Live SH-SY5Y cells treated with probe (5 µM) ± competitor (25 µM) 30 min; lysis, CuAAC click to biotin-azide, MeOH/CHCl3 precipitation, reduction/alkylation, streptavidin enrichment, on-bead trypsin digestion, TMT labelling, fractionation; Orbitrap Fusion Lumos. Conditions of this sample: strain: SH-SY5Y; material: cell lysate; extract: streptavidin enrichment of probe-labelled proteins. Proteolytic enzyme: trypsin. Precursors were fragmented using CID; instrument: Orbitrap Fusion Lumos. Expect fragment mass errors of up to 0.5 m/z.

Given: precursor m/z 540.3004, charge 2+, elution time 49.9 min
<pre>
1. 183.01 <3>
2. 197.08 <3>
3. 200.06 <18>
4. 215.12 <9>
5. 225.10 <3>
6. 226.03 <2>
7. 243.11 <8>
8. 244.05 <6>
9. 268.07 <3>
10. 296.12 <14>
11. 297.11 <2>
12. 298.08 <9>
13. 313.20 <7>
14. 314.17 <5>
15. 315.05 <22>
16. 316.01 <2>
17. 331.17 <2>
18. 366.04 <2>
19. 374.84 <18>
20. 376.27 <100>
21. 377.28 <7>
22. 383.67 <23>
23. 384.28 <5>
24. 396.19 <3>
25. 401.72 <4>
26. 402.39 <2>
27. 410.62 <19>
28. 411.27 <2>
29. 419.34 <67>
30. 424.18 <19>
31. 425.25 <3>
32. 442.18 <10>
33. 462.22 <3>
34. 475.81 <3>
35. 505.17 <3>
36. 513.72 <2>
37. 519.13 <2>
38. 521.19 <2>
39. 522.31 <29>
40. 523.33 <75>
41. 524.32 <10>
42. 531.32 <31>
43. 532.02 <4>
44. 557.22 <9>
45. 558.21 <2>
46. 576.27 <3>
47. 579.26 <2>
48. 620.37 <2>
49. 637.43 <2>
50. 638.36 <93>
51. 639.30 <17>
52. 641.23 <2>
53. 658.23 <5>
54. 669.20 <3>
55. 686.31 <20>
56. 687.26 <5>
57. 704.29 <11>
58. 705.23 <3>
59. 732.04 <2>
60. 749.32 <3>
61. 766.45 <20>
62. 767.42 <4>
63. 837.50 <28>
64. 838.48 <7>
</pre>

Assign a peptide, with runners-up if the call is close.
EIAQDFK(tmt) 99%

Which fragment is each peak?
y1 at 376.27; y2 at 523.33; y3 at 638.36; y4 at 766.45; y4++ at 383.67; y5 at 837.50; y5++ at 419.34; y6++ at 475.81; b2 at 243.11; b3 at 314.17; b4 at 442.18; b5 at 557.22; b6 at 704.29; y3-H2O at 620.37; y4-NH3 at 749.32; y4-H2O++ at 374.84; b2-H2O at 225.10; b3-H2O at 296.12; b4-H2O at 424.18; b6-H2O at 686.31; a2 at 215.12; p-H2O++ at 531.32; y1 iso1 at 377.28; y2 iso1 at 524.32; b5 iso1 at 558.21; y3 iso1 at 639.30; b6 iso1 at 705.23; y4 iso1 at 767.42; y5 iso1 at 838.48

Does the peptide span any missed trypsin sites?
None.

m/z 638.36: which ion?
Peak m/z 638.36 -> y3: the last 3 residues (DFK), charge 1+.

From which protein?
Histone H3.3 (H3-3A, P84243), residues 74 to 80; number of other genes with the same peptide: 3.

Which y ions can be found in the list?
y1, y2, y3, y4, y5 and y6.